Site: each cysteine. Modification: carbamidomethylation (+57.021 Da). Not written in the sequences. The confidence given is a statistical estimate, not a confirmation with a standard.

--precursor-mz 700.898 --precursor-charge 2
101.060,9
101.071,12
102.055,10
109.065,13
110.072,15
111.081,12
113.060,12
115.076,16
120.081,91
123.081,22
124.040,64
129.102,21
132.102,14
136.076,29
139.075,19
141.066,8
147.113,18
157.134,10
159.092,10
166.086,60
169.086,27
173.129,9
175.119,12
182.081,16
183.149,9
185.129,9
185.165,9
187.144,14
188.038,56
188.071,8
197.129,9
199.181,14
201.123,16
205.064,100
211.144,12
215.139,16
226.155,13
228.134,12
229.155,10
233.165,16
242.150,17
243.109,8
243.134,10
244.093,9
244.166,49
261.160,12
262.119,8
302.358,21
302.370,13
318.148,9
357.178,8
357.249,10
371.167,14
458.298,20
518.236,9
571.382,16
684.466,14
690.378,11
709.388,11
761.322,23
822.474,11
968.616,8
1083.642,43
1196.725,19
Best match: GM[+15.9949]IDGNLLITLPK
Certainty: high, 99%
Calculated mass: 1399.7745 Da; Intensity explained: 28%; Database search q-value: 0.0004; Specificity: one end was not made by the enzyme
Fragment matches: y1 (147.113), y2 (244.166), y3 (357.249), y4 (458.298), y5 (571.382), y6 (684.466), y9 (968.616), y10 (1083.642), y11 (1196.725), b2 (205.064), b3 (318.148), y1-H2O (129.102), y2-H2O (226.155), b2-CH4SO (141.066)

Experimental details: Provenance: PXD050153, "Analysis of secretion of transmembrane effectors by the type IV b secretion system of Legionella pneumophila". The specimen is from Legionella pneumophila. Cleavage enzyme: trypsin. Fragmentation by HCD; spectra measured on Q Exactive.